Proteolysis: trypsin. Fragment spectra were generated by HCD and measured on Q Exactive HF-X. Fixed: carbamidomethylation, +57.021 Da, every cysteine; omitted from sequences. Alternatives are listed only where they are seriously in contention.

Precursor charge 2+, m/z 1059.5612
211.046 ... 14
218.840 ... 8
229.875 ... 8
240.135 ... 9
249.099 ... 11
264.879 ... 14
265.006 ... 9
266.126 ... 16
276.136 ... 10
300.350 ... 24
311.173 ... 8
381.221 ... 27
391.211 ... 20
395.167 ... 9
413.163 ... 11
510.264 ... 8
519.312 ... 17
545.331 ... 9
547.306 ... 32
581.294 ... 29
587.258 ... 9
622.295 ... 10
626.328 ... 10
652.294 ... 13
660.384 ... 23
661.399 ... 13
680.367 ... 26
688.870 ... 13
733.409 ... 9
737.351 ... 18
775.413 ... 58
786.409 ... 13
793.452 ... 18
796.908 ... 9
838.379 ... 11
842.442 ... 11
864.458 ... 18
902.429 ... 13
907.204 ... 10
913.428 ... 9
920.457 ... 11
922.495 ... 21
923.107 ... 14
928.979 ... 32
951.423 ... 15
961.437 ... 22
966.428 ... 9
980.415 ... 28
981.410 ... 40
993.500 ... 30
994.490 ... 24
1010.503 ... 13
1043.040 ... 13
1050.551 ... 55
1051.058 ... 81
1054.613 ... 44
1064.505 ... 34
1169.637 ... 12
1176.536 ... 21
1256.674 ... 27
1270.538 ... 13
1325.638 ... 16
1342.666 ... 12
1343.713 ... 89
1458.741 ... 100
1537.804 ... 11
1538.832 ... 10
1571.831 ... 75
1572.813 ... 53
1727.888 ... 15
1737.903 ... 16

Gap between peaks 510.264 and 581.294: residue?
The distance between the peaks is 71.030, which fits the residue mass of alanine (A), 71.037.

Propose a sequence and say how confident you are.
* K[Label:2H(4)]EEGVIDSSDK[Label:2H(4)]EIVAEAER[Label:13C(6)] - 99%

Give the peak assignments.
381.22: y3+, 510.26: y4+, 581.29: y5+, 680.37: y6+, 793.45: y7+, 922.50: y8+, 1054.61: y9+, 1169.64: y10+, 1256.67: y11+, 1343.71: y12+, 1458.74: y13+, 1571.83: y14+, 786.41: y14++, 1727.89: y16+, 864.46: y16++, 928.98: y17++, 993.50: y18++, 391.21: b3+, 547.31: b5+, 660.38: b6+, 775.41: b7+, 1064.51: b10+, 1537.80: b14+, 1737.90: b16+, 920.46: y17-NH3++, 1050.55: precursor-H2O++, 1051.06: precursor-NH3++